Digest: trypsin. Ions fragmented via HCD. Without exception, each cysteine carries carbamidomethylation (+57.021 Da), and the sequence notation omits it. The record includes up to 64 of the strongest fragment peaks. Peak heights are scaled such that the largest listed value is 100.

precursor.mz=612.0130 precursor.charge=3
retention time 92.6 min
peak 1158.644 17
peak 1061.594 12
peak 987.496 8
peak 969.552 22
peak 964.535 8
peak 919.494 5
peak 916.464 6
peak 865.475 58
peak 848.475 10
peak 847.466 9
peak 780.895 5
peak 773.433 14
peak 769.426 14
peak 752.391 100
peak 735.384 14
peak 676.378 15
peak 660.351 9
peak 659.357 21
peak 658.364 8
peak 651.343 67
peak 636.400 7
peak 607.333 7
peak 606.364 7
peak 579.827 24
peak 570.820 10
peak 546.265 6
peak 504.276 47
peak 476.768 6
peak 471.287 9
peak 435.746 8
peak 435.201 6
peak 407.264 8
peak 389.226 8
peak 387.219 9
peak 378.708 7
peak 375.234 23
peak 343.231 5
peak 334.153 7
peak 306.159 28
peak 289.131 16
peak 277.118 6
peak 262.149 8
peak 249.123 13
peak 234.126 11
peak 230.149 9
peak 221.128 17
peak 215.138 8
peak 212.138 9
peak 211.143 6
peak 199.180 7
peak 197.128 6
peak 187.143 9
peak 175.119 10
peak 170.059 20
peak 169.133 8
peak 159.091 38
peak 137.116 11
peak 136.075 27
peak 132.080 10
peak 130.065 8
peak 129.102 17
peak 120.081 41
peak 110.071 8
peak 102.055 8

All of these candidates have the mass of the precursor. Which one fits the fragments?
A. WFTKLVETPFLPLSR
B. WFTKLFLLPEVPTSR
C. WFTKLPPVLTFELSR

C, namely WFTKLPPVLTFELSR. Matched b and y ions by option: 8 for A, 7 for B and 18 for C.

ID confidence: near certain
Peak annotations: y6 752.391, y5 651.343, y7 865.475, y4 504.276, imm. F 120.081, imm. W 159.091, a2 306.159, y10²⁺ 579.827, y3 375.234, b8 969.552, b5-NH3 659.357, internal FT-CO 221.128, y10 1158.644, b5 676.378, b6 773.433, internal FT 249.123, y9 1061.594, y1 175.119, y10-H2O²⁺ 570.820, y7-H2O iso1 848.475, internal TK-H2O 212.138, internal TK 230.149, y7-H2O 847.466, internal LT-CO 187.143, b6²⁺ 387.219, internal LT 215.138, internal LPPV 407.264, b7²⁺ 435.746, internal PV-CO 169.133, y8 964.535, imm. E 102.055, y2 262.149, b5-H2O 658.364, b2 334.153, b6-NH3²⁺ 378.708, b4-NH3 546.265, internal PV 197.128, b3 435.201, b8-NH3²⁺ 476.768, internal FE 277.118, internal LP 211.143, internal TKL 343.231